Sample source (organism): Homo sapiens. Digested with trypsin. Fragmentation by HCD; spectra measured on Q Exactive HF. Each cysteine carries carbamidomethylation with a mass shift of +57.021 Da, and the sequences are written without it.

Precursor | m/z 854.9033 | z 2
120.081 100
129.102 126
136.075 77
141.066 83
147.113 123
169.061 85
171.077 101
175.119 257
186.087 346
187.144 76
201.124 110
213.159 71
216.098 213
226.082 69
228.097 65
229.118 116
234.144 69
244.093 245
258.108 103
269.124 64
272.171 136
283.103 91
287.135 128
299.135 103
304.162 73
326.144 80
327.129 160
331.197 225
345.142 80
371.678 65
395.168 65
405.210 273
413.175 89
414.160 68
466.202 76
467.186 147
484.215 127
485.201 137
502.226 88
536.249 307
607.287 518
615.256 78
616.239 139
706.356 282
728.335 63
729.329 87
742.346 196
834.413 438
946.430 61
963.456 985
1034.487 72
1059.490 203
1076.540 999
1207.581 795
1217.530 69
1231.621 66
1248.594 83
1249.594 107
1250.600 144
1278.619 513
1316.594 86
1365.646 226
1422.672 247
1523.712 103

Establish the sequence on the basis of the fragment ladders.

The precursor, m/z 854.9033 with charge state 2+, has neutral mass 1707.792 Da.

y series, C-terminal end first, starting from the mass of water plus a proton (19.018):
y1 175.119: +156.101 = R
y2 304.162: +129.043 = E
y3 405.210: +101.048 = T
y4 536.249: +131.039 = M
y5 607.287: +71.038 = A
y6 706.356: +99.069 = V
y7 834.413: +128.057 = Q
y8 963.456: +129.043 = E
y9 1076.540: +113.084 = L/I
y10 1207.581: +131.041 = M
y11 1278.619: +71.038 = A
y12 1365.646: +87.027 = S
y13 1422.672: +57.026 = G
y14 1523.712: +101.040 = T
Step from the last y ion to MH+: 185.09 = a gap consistent with A + N, or G + Q

b ions in order from the N-terminus, measured from a proton (1.007):
b2 186.087: +185.080 = a gap consistent with A + N, or G + Q
b3 287.135: +101.048 = T
b 502.226: +215.091 = a gap consistent with N + T, or Q + S

Combined: <185.080>TGSAMLEQVAMTER. These steps give only the mass of each gap. L stands for leucine or isoleucine, which have the same mass.

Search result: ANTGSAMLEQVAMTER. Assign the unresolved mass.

185.080: AN, 185.080 by calculation
Total: 1707.792 Da calculated, 1707.792 Da from the precursor.

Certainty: 0.98
Annotation:
b2-NH3+: 169.061
y1+: 175.119
b2+: 186.087
internal NT: 216.098
internal EQ: 258.108
b3-H2O+: 269.124
b3+: 287.135
y2+: 304.162
b4-H2O+: 326.144
b4-NH3+: 327.129
y3+: 405.210
b5-H2O+: 413.175
b5-NH3+: 414.160
b6-H2O+: 484.215
b6-NH3+: 485.201
b6+: 502.226
y4+: 536.249
y5+: 607.287
b7-H2O+: 615.256
b7-NH3+: 616.239
y6+: 706.356
b8-H2O+: 728.335
b8-NH3+: 729.329
y7+: 834.413
y8-NH3+: 946.430
y8+: 963.456
y9+: 1076.540
y10+: 1207.581
y11+: 1278.619
y12+: 1365.646
y13+: 1422.672
y14+: 1523.712